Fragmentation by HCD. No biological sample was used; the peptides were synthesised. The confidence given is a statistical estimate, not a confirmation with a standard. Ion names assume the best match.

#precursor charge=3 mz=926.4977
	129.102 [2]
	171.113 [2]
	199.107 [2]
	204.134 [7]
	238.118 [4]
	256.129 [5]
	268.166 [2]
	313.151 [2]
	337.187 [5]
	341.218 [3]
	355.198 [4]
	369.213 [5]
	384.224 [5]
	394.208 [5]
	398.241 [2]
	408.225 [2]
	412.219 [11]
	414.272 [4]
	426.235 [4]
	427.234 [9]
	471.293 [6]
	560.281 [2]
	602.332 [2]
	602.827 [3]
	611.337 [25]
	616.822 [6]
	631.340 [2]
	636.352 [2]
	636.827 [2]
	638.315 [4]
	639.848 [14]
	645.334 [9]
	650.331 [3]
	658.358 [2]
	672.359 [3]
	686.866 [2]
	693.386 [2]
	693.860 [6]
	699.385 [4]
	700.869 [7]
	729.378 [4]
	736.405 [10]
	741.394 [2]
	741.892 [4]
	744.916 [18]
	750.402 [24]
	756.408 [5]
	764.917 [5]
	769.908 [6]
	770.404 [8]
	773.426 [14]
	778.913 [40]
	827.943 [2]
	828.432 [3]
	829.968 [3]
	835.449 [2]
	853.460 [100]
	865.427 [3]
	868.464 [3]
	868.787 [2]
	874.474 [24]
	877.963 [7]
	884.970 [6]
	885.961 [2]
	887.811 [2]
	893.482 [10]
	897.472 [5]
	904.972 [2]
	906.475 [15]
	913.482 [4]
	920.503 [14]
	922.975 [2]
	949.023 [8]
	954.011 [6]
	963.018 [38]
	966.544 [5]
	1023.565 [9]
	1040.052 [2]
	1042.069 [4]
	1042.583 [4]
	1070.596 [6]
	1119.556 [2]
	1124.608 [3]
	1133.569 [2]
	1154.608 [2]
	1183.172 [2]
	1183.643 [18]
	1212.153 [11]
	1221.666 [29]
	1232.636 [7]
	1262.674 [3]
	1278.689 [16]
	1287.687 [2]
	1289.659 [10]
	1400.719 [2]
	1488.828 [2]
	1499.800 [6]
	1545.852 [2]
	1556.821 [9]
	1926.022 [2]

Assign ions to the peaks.
204.134: y2 +GK
414.272: y4 +PI
471.293: y5 +G
602.332: y6 +M
699.385: y7 +P
756.408: y8 +G
853.460: y9 +P
427.234: y9^2
966.544: y10 +L
1023.565: y11 +G
1124.608: y12 +T
1221.666: y13 +P
611.337: y13^2
1278.689: y14 +G
639.848: y14^2
1488.828: y16 +PL
744.916: y16^2
1545.852: y17 +G
773.426: y17^2
829.968: y18^2 +I
1042.069: y22^2
1070.596: y23^2 +G
1183.643: y25^2 +PE
1212.153: y26^2 +G
1262.674: y27^2 +T
355.198: b4
412.219: b5 +G
638.315: b7 +PE
1119.556: b12
560.281: b12^2
1232.636: b13 +I
616.822: b13^2
1289.659: b14 +G
645.334: b14^2
693.860: b15^2 +P
1499.800: b16 +L
750.402: b16^2
1556.821: b17 +G
778.913: b17^2
877.963: b19^2 +PT
906.475: b20^2 +G
963.018: b21^2 +L
1040.052: b23^2 +PG
1287.687: b28^2
602.827: y13-NH3^2
631.340: y14-NH3^2
736.405: y16-NH3^2
764.917: y17-NH3^2
337.187: b4-H2O
394.208: b5-H2O
636.827: b14-NH3^2
741.394: b16-H2O^2
741.892: b16-NH3^2
769.908: b17-H2O^2
770.404: b17-NH3^2
897.472: b20-H2O^2
954.011: b21-H2O^2
129.102: a2
384.224: a5
920.503: precursor-H2O^3
171.113: internal IG
199.107: internal PT
238.118: internal GPT-H2O
256.129: internal GPT
268.166: internal IGP
313.151: internal GPTG
369.213: internal LGPT

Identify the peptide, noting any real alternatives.
VGPTGPEGPRGNIGPLGPTGLPGPMGPIGK 0.99

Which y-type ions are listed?
y2, y4, y5, y6, y7, y8, y9, y10, y11, y12, y13, y14, y16, y17, y18, y22, y23, y25, y26 and y27.

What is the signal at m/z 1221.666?
The ion y13 accounts for m/z 1221.666: the last 13 residues (PTGLPGPMGPIGK), charge 1+.

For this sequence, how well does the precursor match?
The m/z should be 926.4971 in theory, so the error is +0.7 ppm.

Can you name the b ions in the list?
b4, b5, b7, b12, b13, b14, b15, b16, b17, b19, b20, b21, b23 and b28.